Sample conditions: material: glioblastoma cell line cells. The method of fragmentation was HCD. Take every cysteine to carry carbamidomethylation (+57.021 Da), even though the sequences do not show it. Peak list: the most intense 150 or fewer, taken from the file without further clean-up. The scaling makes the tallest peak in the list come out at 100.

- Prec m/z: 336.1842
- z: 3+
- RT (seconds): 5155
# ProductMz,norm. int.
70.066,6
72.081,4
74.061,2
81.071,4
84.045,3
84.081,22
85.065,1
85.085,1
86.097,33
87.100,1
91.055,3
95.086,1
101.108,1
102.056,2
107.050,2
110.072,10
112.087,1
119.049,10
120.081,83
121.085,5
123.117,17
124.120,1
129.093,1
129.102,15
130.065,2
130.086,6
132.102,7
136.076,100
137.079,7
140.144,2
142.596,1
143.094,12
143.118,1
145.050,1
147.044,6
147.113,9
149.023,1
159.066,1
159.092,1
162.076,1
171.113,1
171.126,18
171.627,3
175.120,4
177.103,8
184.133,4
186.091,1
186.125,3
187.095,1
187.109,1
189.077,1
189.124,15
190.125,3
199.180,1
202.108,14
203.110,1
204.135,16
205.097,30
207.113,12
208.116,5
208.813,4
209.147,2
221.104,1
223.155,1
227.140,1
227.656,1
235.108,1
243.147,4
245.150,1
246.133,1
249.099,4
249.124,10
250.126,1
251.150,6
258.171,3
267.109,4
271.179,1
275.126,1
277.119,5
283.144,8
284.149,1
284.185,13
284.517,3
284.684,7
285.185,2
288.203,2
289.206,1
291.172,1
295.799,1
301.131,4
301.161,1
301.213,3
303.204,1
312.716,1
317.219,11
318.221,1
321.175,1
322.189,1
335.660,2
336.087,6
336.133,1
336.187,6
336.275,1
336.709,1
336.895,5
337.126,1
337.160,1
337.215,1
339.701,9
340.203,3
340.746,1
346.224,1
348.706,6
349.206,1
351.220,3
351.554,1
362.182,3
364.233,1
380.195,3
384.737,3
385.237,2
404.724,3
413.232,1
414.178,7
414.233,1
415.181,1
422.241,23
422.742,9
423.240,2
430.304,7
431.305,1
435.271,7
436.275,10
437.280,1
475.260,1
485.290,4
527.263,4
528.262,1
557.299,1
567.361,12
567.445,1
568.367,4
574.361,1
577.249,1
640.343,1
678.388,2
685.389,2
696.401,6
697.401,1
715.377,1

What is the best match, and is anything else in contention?
1. YFQ(deam)HLLGK (prob. 99%)

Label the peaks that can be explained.
74.06 = y(1)++; 84.08 = K-NH3 immonium; 85.09 = K-NH3 immonium iso1; 86.10 = L/I immonium; 87.10 = L/I immonium iso1; 101.11 = K immonium; 110.07 = H immonium; 120.08 = F immonium; 121.09 = F immonium iso1; 129.10 = y(1)-H2O; 130.09 = y(1)-NH3; 136.08 = Y immonium; 137.08 = Y immonium iso1; 143.12 = int(LG-CO); 147.11 = y(1); 171.11 = int(LG); 186.13 = y(2)-H2O; 187.11 = y(2)-NH3; 204.14 = y(2); 223.16 = int(HL-CO); 249.12 = int(FQ(deam)-CO); 250.13 = int(FQ(deam)-CO) iso1; 251.15 = int(HL); 267.11 = int(Q(deam)H); 277.12 = int(FQ(deam)); 283.14 = a(2); 284.15 = a(2) iso1; 284.19 = y(5)++; 284.68 = y(5)++ iso1; 285.19 = y(5)++ iso2; 317.22 = y(3); 318.22 = y(3) iso1; 348.71 = y(6)++; 349.21 = y(6)++ iso1; 364.23 = int(HLL); 380.20 = int(Q(deam)HL); 414.18 = int(FQ(deam)H); 415.18 = int(FQ(deam)H) iso1; 422.24 = y(7)++; 422.74 = y(7)++ iso1; 423.24 = y(7)++ iso2; 430.30 = y(4); 431.31 = y(4) iso1; 527.26 = int(FQ(deam)HL); 528.26 = int(FQ(deam)HL) iso1; 567.36 = y(5); 568.37 = y(5) iso1; 696.40 = y(6); 697.40 = y(6) iso1